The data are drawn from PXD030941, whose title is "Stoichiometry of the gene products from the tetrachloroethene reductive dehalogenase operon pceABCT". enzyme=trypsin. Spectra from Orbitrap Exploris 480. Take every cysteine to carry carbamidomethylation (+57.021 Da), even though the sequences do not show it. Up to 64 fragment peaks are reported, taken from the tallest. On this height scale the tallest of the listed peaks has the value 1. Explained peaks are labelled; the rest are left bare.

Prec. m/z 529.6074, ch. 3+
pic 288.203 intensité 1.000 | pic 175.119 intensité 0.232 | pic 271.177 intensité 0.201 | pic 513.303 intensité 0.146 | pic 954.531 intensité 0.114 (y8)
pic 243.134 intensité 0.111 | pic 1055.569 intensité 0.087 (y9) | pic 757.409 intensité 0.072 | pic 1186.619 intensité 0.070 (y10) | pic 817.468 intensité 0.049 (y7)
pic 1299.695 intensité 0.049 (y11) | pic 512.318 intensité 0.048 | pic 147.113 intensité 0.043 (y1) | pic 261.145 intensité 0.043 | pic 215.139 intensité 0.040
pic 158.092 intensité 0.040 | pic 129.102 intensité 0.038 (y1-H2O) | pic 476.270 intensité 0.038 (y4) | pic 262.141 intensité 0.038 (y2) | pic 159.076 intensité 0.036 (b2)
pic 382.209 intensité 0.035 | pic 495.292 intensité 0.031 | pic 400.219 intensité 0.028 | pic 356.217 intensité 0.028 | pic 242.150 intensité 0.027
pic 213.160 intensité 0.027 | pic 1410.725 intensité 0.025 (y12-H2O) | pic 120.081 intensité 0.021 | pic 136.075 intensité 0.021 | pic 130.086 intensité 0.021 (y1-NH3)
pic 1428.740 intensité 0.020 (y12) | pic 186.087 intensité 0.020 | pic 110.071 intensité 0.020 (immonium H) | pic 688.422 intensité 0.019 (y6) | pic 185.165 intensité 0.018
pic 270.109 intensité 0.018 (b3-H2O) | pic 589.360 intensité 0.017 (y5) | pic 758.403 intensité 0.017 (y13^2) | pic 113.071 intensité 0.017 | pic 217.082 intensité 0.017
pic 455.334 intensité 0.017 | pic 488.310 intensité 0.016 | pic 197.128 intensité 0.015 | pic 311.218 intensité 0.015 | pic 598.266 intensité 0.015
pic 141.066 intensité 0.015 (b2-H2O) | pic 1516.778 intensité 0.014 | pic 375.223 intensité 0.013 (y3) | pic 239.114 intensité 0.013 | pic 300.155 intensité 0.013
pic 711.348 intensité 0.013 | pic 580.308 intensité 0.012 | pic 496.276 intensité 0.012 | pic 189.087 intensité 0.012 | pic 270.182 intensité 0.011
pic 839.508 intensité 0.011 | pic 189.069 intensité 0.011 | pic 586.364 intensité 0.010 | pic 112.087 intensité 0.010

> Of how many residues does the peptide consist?
Its length is 14 residues.

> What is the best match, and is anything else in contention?
ASEIMTHEVITLDK [firm, 99%]